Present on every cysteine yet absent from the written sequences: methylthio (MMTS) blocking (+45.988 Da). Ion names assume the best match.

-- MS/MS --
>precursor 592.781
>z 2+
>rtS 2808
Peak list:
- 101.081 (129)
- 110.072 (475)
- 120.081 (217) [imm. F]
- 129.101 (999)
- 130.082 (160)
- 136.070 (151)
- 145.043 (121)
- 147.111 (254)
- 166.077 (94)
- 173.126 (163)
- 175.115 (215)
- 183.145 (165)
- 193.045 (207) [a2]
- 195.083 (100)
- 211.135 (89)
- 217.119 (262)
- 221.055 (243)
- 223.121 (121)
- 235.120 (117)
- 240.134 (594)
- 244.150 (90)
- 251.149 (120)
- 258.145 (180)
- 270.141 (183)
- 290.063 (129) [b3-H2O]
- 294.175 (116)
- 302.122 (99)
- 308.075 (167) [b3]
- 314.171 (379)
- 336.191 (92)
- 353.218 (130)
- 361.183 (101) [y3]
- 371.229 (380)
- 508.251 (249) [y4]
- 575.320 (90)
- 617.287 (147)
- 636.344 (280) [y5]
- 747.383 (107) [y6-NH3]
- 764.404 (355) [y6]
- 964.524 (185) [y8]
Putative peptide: CASIQKFGER [tentative]; else CASLQKFGER [tentative]

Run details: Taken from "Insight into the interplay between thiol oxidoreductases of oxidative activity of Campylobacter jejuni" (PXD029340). The sample was obtained from Campylobacter jejuni subsp. jejuni 81116. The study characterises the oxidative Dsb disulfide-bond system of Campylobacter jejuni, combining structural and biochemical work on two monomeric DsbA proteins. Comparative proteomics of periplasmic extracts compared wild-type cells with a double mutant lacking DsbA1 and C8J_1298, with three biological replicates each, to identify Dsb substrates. The sample: strain: 81116; genome: CP000814; material: cells; extract: periplasmic proteins (osmotic shock, TCA precipitation); medium: BHI with 5% fetal bovine serum; time: 16-18 h; setting: microaerobic, 37 °C. Enzymatic digestion was performed using trypsin. The mass spectrometer was Q Exactive.